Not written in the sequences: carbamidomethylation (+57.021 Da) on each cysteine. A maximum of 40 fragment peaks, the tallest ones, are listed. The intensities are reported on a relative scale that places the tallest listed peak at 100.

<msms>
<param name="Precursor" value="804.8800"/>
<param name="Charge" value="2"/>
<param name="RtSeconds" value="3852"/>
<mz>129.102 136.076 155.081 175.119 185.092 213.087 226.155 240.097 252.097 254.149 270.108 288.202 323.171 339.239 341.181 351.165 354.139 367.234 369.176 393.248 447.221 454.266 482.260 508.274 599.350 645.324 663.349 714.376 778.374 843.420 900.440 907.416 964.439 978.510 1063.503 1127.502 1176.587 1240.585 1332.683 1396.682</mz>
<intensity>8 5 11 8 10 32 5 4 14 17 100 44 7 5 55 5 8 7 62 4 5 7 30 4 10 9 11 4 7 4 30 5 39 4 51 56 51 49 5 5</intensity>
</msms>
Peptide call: DPGVIYGEDLM(+15.99)DIR (99%)
Modifications: oxidation on M11; Formula: C69H109N17O25S; Theoretical neutral mass: 1607.7501 Da; Precursor mass error: -2.9 ppm; Share of listed intensity explained: 93%; Bond coverage: 10 of 13; Order not shown by the fragments: D1-P2, L10-D12
Fragment assignments: 136.076 (Imm-Y), 155.081 (internal-PG), 175.119 (y1), 185.092 (a2), 213.087 (b2), 252.097 (b3-H2O), 254.149 (internal-PGV), 270.108 (b3), 288.202 (y2), 341.181 (a4), 351.165 (b4-H2O), 367.234 (internal-PGVI), 369.176 (b4), 454.266 (a5), 482.260 (b5), 599.350 (y5-CH4SO), 645.324 (b6), 663.349 (y5), 714.376 (y6-CH4SO), 778.374 (y6), 843.420 (y7-CH4SO), 900.440 (y8-CH4SO), 907.416 (y7), 964.439 (y8), 1063.503 (y9-CH4SO), 1127.502 (y9), 1176.587 (y10-CH4SO), 1240.585 (y10), 1332.683 (y12-CH4SO), 1396.682 (y12)

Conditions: The sample derives from Segatella baroniae B14. Recorded for this sample: strain: B14; material: cells; medium: M2-B. Proteolysis: trypsin. MS/MS on Q Exactive HF, fragmentation by HCD.